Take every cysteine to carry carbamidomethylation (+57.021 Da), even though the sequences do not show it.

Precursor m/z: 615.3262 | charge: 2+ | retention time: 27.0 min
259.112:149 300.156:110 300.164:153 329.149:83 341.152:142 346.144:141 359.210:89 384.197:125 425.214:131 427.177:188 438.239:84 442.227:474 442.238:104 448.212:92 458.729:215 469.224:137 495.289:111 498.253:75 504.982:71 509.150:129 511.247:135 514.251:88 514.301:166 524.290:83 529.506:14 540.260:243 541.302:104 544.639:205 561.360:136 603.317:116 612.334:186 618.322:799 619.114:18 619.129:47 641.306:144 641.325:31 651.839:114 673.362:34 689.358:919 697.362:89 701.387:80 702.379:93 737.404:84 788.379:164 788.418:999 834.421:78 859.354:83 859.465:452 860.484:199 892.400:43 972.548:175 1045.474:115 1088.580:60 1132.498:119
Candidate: AADLAVAIDQSR
Assignment confidence: fairly high, 90%
Mods: none
Monoisotopic mass: 1228.6412 Da
Precursor mass error: -2.7 ppm
Cleavages seen: 5 of 11
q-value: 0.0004
Protein match: Trichohyalin-plectin-homology domain-containing protein (CHLRE_02g078550v5, A0A2K3E0E3)
Position in protein: 326-337
Residues the ladder does not order: A1-D3, I8-R12
Ion assignments:
- int. ADL, 300.156
- b5, 442.227
- b6, 541.302
- b7, 612.334
- y5, 618.322
- y6, 689.358
- y7, 788.418
- y8, 859.465
- y9, 972.548

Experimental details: Taxon: Chlamydomonas reinhardtii. Conditions of this sample: material: purified mitochondria; extract: immunoprecipitation eluate. The peptides result from digestion with trypsin. Instrument used: Q Exactive.